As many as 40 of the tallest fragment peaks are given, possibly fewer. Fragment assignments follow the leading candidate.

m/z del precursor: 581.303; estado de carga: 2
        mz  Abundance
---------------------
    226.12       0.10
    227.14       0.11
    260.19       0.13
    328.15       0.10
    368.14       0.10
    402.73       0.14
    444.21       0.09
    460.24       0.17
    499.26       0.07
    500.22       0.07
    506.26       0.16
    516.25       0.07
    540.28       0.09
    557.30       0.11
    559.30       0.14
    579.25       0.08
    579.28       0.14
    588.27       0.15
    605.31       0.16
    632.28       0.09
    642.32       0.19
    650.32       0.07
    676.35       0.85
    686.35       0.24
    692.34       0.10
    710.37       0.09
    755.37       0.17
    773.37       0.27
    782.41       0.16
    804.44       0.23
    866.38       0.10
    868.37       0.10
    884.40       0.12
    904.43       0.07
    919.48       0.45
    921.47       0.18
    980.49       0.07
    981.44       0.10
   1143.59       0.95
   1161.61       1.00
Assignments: 260.19 = y2; 402.73 = y7(2+); 444.21 = int(DKAE); 460.24 = y8(2+); 557.30 = b5; 605.31 = y5; 676.35 = y6; 686.35 = b6; 755.37 = b7-18; 773.37 = b7; 804.44 = y7; 884.40 = b8-18; 919.48 = y8; 1161.61 = p
First choice: ELDKAESEIK [0.99]
Chemical formula: C49H84N12O20; Calculated monoisotopic mass: 1160.5925 Da; Backbone bonds with an ion: 7 of 9; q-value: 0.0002; Protein: Rab GTPase-activating protein 1 (RABGAP1, Q9Y3P9); Position in protein: 919-928; Organism: Homo sapiens; Measured neutral mass: 1160.591 Da; Residues whose order the peaks leave open: E1-L2, I9-K10

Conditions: Species sampled: Homo sapiens. Digested with trypsin. Spectra were acquired on timsTOF Pro. Fragment m/z values are singly charged equivalents where a charge could be assigned, and as recorded otherwise.